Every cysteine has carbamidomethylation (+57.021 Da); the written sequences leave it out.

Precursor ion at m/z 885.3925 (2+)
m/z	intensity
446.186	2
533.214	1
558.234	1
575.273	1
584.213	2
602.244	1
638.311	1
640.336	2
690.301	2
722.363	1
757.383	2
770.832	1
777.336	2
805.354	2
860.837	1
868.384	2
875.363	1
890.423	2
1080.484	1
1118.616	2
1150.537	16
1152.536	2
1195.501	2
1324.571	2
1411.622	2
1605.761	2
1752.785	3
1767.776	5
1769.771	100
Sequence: TGAESSSPYLSDPESSR
P(correct): 0.99
Chemical formula: C72H112N20O32
Mass error: -2.7 ppm
Share of listed intensity explained: 83%
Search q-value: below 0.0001
Source protein: WH2 domain-containing protein (PDIGIT_LOCUS952, A0A9W4XGR4)
Residues: 148-164
Organism: Periconia digitata
Order taken from the database: T1-A3, P8-Y9, P13-R17
Ions assigned: 446.186 -> b_5, 533.214 -> b_6, 575.273 -> y_5, 602.244 -> b_7-H2O, 690.301 -> y_6, 770.832 -> y_14++, 777.336 -> y_7, 890.423 -> y_8, 1080.484 -> b_11, 1150.537 -> y_10, 1195.501 -> b_12, 1324.571 -> y_12, 1411.622 -> y_13, 1769.771 -> p

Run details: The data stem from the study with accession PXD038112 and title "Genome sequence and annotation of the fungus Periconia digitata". Material from Periconia digitata was analysed. Conditions of this sample: strain: Y3 (CNCM I-4278); material: mycelium. Digestion was done with trypsin. The instrument in this experiment was timsTOF Pro.